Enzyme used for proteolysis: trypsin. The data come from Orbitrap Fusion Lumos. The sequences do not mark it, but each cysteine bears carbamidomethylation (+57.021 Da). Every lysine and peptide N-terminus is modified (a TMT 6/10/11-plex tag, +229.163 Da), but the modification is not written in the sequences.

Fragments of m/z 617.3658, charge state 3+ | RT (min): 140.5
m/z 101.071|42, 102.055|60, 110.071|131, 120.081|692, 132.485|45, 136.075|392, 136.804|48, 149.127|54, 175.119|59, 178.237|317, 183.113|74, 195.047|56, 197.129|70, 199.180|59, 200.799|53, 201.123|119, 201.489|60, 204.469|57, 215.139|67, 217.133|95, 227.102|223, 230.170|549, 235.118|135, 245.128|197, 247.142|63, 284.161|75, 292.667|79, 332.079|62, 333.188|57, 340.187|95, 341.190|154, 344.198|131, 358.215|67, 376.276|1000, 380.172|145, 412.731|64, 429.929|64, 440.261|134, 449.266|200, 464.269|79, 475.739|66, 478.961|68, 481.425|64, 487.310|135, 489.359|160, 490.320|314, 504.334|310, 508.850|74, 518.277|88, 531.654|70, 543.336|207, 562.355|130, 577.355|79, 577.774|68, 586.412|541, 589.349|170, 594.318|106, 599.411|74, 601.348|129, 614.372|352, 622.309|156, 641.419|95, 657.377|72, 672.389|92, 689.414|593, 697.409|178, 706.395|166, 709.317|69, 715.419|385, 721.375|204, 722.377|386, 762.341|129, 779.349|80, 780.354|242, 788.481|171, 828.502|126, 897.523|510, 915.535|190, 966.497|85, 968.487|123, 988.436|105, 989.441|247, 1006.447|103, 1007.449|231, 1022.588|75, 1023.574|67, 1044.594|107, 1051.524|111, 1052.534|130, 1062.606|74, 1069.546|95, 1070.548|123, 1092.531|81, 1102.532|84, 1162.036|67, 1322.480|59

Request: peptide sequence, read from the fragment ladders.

Precursor (3+) at m/z 617.3658: neutral mass 1849.076 Da.

The y series goes from the C-terminus, and its starting value is water plus a proton (19.018):
y1 376.276: +357.258 = K(+229.16)
y2 490.320: +114.044 = N
y4 689.414: +199.094 = possibly A + Q
y5 788.481: +99.067 = V
y7 1022.588: +234.107 = possibly A + Y, or F + S, or H + P
The whole peptide (MH+) lies 827.49 above the last y ion, matching a gap that this step does not resolve

b ladder as read from the N-terminus, with a proton (1.007) as the base:
b(n) 543.336: +542.329 = a gap that this step does not resolve
b(n) 614.372: +71.036 = A
b(n) 715.419: +101.047 = T
b(n) 828.502: +113.083 = L/I
b(n) 915.535: +87.033 = S
b(n) 1062.606: +147.071 = F

Putting the steps together: [gap 542.329]ATLSFV[gap 199.094]NK. This is not a full sequence. I and L are not distinguished.

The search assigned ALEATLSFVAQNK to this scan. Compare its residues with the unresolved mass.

542.329 Da is (tmt)-ALE, whose residues add up to 542.327.
199.094 Da is AQ, whose residues add up to 199.096.
Calculated mass 1849.071 Da; observed 1849.076 Da.

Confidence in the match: firm, 99%
Peak annotations:
376.276 y1
490.320 y2
689.414 y4
788.481 y5
1022.588 y7
543.336 b3
614.372 b4
715.419 b5
828.502 b6
915.535 b7
1062.606 b8
601.348 y3-NH3
672.389 y4-NH3
697.409 b5-H2O
897.523 b7-H2O
1044.594 b8-H2O
101.071 Imm-Q
102.055 Imm-E
120.081 Imm-F
230.170 whole tag